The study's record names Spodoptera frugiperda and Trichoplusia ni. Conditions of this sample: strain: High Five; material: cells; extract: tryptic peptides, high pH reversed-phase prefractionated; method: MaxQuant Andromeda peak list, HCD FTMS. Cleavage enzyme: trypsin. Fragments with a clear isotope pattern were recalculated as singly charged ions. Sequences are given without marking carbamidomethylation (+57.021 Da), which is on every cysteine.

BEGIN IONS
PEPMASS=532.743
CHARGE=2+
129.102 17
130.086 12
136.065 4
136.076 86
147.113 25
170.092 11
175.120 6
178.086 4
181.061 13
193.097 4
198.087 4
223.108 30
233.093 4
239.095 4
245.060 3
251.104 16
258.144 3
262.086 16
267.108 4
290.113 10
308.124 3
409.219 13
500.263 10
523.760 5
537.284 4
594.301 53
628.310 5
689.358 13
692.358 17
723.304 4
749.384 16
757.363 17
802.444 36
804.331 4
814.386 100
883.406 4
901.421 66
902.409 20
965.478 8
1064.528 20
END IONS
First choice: YSGYGQSFR (confidence 99%)
Modified residues: none
Calculated monoisotopic mass: 1063.4723 Da
Intensity explained: 60%
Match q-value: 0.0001
Protein: poly(ADP-ribose) glycohydrolase (LOC113497259, A0A7E5VW13)
Location: 420-428
Precursor neutral mass: 1063.471 Da
Residues whose order the peaks leave open: S7-F8
Annotation: 175.12 = y1, 409.22 = y3, 537.28 = y4, 594.30 = y5, 757.36 = y6, 814.39 = y7, 901.42 = y8, 251.10 = b2, 308.12 = b3, 883.41 = y8-H2O, 233.09 = b2-H2O, 290.11 = b3-H2O, 223.11 = a2, 136.08 = imm. Y